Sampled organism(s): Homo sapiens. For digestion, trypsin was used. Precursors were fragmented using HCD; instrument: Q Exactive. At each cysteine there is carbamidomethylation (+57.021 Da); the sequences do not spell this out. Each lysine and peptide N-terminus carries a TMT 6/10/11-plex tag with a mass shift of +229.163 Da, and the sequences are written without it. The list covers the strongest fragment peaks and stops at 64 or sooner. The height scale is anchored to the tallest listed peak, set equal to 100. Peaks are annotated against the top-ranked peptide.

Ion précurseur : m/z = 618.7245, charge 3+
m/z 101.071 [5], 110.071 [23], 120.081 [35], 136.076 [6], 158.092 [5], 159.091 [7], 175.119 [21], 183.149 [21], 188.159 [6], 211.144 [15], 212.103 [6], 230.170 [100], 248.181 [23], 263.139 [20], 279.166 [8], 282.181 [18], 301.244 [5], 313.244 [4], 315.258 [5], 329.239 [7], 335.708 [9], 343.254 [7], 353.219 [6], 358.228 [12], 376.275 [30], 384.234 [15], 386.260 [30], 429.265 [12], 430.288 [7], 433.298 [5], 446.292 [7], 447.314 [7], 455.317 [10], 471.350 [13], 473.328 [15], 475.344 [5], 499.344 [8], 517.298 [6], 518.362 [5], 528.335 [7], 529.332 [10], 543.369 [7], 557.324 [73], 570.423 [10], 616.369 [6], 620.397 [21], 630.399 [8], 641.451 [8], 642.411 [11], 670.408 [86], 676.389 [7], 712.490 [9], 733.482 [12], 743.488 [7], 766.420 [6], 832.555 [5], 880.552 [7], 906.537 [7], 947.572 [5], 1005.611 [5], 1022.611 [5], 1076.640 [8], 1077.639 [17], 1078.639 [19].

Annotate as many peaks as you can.
immonium Q (101.07); immonium F (120.08); cleaved tag (230.17); y2 (263.14); int. PLA (282.18); int. PLAA (353.22); b1 (358.23); b2 (429.27); a3 (529.33); b3 (557.32); y3 (620.40); int. AVIK (641.45); a4 (642.41); b4 (670.41); y4 (733.48); y5 (832.56); b6 (880.55); b8 (1022.61)

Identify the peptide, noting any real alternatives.
1. QAQIPLAAVIKPF - secure

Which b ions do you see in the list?
b1, b2, b3, b4, b6 and b8.

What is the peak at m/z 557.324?
The ion observed at m/z 557.324 is b3. It represents the first 3 residues (QAQ), charge 1+.

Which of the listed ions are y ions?
y2, y3, y4 and y5.

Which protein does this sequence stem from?
Protein transport protein Sec24D (SEC24D, O94855), residues 328 to 340.